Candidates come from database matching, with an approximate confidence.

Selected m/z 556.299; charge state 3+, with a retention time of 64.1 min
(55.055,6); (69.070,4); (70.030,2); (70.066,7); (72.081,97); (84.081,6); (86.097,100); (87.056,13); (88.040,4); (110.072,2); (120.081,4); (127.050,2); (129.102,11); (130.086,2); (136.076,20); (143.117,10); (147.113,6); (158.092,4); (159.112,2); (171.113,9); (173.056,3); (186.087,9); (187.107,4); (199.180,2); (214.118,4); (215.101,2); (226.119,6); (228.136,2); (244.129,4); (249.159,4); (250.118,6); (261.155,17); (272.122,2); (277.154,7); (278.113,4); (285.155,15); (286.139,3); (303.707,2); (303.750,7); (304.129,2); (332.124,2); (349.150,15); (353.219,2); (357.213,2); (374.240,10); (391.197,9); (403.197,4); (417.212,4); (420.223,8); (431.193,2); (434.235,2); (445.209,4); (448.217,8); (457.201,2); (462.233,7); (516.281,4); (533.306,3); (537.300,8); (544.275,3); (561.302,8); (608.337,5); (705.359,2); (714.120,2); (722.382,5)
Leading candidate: VANYLIGDVNAYLNK (confident, 99%)
Mods: none
Explained intensity: 86%
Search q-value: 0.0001
From protein: Aspartyl/glutamyl-tRNA(Asn/Gln) amidotransferase subunit B (gatB, A0ABN9YS00)
Order not fixed by the main ion series: V1-A2, I6-V9
Fragment assignments: 72.081: immonium V, 84.081: immonium K-NH3, 86.097: immonium L/I, 87.056: immonium N, 88.040: immonium D, 129.102: y1-H2O+, 130.086: y1-NH3+, 136.076: immonium Y, 143.117: a2+, 147.113: y1+, 158.092: int AN-CO, 171.113: b2+, 173.056: int GD, 186.087: int AN, 187.107: int DV-CO, 214.118: int VN, 215.101: int DV, 228.136: int LN, 244.129: y2-NH3+, 249.159: int YL-CO, 250.118: int NY-CO, 261.155: y2+, 272.122: int GDV, 277.154: int YL, 278.113: int NY, 285.155: b3+, 286.139: int IGD, 349.150: int ANY, 357.213: y3-NH3+, 374.240: y3+, 391.197: int NYL, 420.223: a4+, 431.193: b4-NH3+, 448.217: b4+, 462.233: int ANYL, 533.306: a5+, 537.300: y4+, 544.275: b5-NH3+, 561.302: b5+, 608.337: y5+, 705.359: y6-NH3+, 722.382: y6+

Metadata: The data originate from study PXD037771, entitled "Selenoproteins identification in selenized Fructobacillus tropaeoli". Species sampled: Fructobacillus tropaeoli. The peptides come from proteins digested with trypsin. MS2 spectra: HCD, acquired on Q Exactive HF.